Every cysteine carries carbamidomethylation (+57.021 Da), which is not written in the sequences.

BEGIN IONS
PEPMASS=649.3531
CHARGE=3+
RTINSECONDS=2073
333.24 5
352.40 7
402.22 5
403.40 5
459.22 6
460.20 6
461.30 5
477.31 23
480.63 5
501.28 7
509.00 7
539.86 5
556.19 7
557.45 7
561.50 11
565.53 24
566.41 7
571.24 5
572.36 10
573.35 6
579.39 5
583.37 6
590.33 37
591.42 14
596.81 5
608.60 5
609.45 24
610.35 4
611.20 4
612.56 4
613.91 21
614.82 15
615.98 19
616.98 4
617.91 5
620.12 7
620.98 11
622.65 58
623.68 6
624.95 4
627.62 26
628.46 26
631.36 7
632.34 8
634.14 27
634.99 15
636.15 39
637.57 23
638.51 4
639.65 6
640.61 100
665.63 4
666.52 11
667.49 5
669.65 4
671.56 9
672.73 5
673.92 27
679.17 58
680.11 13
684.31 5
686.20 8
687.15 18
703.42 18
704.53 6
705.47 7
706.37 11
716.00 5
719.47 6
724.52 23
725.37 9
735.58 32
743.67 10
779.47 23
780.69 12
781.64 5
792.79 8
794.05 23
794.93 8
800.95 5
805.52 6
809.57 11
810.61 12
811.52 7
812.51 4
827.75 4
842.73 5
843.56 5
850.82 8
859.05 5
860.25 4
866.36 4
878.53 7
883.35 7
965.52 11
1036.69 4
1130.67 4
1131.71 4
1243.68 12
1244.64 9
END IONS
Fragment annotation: y4 (477.31) | y5 (590.33) | y6 (703.42) | y9^2 (509.00) | y12^2 (687.15) | y13^2 (743.67) | y14^2 (794.05) | b6 (705.47) | b10 (1130.67) | b11 (1243.68) | b11^2 (622.65) | b12^2 (679.17) | b13^2 (735.58) | b14^2 (792.79) | y4-H2O (459.22) | y5-H2O (572.36) | y5 isotope (591.42) | y6 isotope (704.53) | b11 isotope (1244.64)
Candidate peptides:
- DMLTLMKPEAIIINTSR [99%]
PTMs: none
Molecular formula: C84H148N22O26S2
Precursor mass error: -0.1 ppm
Matched intensity: 29%
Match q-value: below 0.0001
Observed mass: 1945.037 Da
Order not fixed by the main ion series: D1-L3, K7-P8, E9-A10, T15-R17

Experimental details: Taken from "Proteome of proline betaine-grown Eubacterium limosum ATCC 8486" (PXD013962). The sample was taken from Eubacterium limosum. Sample details: strain: ATCC 8486; material: cells; medium: defined medium with 50 mM proline betaine; treatment: growth substrate proline betaine. The peptides come from proteins digested with trypsin. The instrument was Orbitrap Fusion. Fragment masses are of low resolution, good to about 0.5 m/z.